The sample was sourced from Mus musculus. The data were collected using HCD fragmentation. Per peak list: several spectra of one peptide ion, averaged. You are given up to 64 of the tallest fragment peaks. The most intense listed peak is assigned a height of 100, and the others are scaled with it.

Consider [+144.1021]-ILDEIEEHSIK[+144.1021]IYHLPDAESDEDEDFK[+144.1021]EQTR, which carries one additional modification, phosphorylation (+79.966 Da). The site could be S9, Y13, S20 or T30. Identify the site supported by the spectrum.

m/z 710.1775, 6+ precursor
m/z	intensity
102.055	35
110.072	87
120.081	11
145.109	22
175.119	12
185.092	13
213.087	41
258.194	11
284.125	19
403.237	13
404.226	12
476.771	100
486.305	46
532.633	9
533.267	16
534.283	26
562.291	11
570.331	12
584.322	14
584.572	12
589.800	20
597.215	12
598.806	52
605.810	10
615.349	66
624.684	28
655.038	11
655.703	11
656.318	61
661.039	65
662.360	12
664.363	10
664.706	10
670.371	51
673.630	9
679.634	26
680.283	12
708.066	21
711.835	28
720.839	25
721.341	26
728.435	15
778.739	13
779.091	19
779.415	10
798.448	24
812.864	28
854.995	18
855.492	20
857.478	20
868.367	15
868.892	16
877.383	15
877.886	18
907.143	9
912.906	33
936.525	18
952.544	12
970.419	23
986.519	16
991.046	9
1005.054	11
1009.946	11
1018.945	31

The modified site is S20, giving [+144.1021]-ILDEIEEHSIK[+144.1021]IYHLPDAES[+79.9663]DEDEDFK[+144.1021]EQTR. The observation of b13^3 at 624.684, b14^3 at 670.371 and b15^3 at 708.066 is consistent with S20 and inconsistent with Y13. S20, not T30, is consistent with y6^2 at 476.771, y8^2 at 598.806 and y9^2 at 656.318. Evidence: b13^3 at 624.684, b14^3 at 670.371 and b11^2 at 798.448. Fits S20. Does not fit S9.

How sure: confident
Matched peaks: 102.055 immonium E; 110.072 immonium H; 120.081 immonium F; 145.109 intact tag; 175.119 y1; 185.092 internal PD-CO; 213.087 internal PD; 258.194 b1; 284.125 internal PDA; 403.237 y5^2; 404.226 y3; 476.771 y6^2; 486.305 b3; 532.633 b11^3; 533.267 y4; 534.283 y7^2; 562.291 b8^2; 570.331 b12^3; 589.800 y8-H2O^2; 598.806 y8^2; 605.810 b9^2; 615.349 b4; 624.684 b13^3; 656.318 y9^2; 670.371 b14^3; 708.066 b15^3; 711.835 y10-H2O^2; 720.839 y10^2; 721.341 y10^2 M+1; 728.435 b5; 798.448 b11^2; 812.864 y12-H3PO4^2; 854.995 b12^2; 855.492 b12^2 M+1; 857.478 b6; 877.383 y13-H3PO4^2; 877.886 y13-H3PO4^2 M+1; 912.906 y14-H3PO4^2; 936.525 b13^2; 952.544 y6; 970.419 y15-H3PO4^2; 986.519 b7; 1005.054 b14^2; 1018.945 y16-H3PO4^2